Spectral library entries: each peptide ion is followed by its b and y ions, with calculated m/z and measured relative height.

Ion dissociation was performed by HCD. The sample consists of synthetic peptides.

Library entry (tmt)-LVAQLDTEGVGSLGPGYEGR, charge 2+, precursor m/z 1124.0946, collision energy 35
175.119	12	y1
232.140	34	y2
343.254	100	b1
361.183	2	y3
442.323	79	b2
513.360	51	b3
524.246	3	y4
641.418	56	b4
678.321	23	y6
735.342	28	y7
754.502	24	b5
848.426	10	y8
869.529	59	b6
935.458	9	y9
970.577	8	b7
992.480	28	y10
1091.548	8	y11
1099.620	22	b8
1148.569	52	y12
1156.641	16	b9
1255.710	14	b10
1277.612	14	y13
1312.731	8	b11
1378.660	87	y14
1399.763	9	b12
1493.687	34	y15
1512.847	3	b13
1569.869	7	b14
1606.771	29	y16
1734.829	18	y17
1805.866	45	y18
1904.935	25	y19

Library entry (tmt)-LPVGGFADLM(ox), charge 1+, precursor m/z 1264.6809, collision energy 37
166.053	6	y1
279.137	4	y2
343.254	100	b1
440.307	20	b2
539.375	24	b3
596.397	15	b4
653.418	18	b5
800.487	16	b6
871.524	9	b7
922.434	2	y9
986.551	45	b8
1099.635	4	b9

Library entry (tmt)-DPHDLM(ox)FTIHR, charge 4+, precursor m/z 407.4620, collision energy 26
156.593	3	y2^2
175.119	9	y1
213.135	2	y3^2
263.658	3	y4^2
290.158	1	b3^2
312.178	19	y2
337.193	2	y5^2
345.197	100	b1
347.672	7	b4^2
395.866	5	y9^3
404.214	8	b5^2
410.710	1	y6^2
425.262	25	y3
428.217	17	y10^3
442.250	2	b2
467.252	1	y7^2
477.731	13	b6^2
524.766	4	y8^2
526.310	14	y4
551.265	2	b7^2
593.295	8	y9^2
673.378	8	y5
694.336	1	b4

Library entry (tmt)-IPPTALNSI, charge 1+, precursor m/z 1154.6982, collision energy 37
219.134	3	y2
333.177	4	y3
343.254	100	b1
440.307	13	b2
446.261	2	y4
517.298	2	y5
618.346	2	y6
638.407	8	b4
709.445	8	b5
715.398	13	y7
812.451	87	y8
822.529	3	b6
936.572	3	b7

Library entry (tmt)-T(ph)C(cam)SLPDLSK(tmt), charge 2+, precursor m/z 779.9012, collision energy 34
376.276	26	y1
394.739	2	y5^2
411.184	21	b1
463.308	19	y2
571.215	3	b2
576.392	62	y3
658.247	4	b3
788.472	100	y5
901.556	11	y6
983.411	11	b6
988.588	9	y7
1148.618	21	y8

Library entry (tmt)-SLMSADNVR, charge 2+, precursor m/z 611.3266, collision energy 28
175.119	35	y1
274.187	4	y2
317.202	14	b1
388.230	100	y3
430.286	16	b2
503.257	3	y4
561.327	19	b3
574.294	3	y5
648.359	12	b4
661.326	11	y6
719.396	8	b5
792.367	11	y7
834.423	68	b6
905.451	12	y8
948.466	20	b7
1047.534	12	b8

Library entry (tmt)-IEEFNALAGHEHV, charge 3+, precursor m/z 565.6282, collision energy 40
118.086	2	y1
255.145	41	y2
261.127	3	y4^2
289.638	4	y5^2
325.156	4	y6^2
343.254	20	b1
381.698	1	y7^2
384.188	11	y3
472.297	36	b2
521.247	7	y4
578.268	14	y5
601.339	100	b3
649.305	25	y6
748.408	40	b4
762.389	7	y7
833.426	4	y8
862.451	40	b5
933.488	18	b6
947.469	1	y9

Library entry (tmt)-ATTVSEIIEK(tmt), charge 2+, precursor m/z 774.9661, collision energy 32
301.207	63	b1
376.276	91	y1
402.255	38	b2
503.303	63	b3
505.318	68	y2
602.371	59	b4
618.402	68	y3
689.403	39	b5
731.486	49	y4
818.446	82	b6
860.529	24	y5
931.530	79	b7
947.561	100	y6
1044.614	51	b8
1046.630	25	y7
1147.677	27	y8
1173.656	50	b9
1248.725	47	y9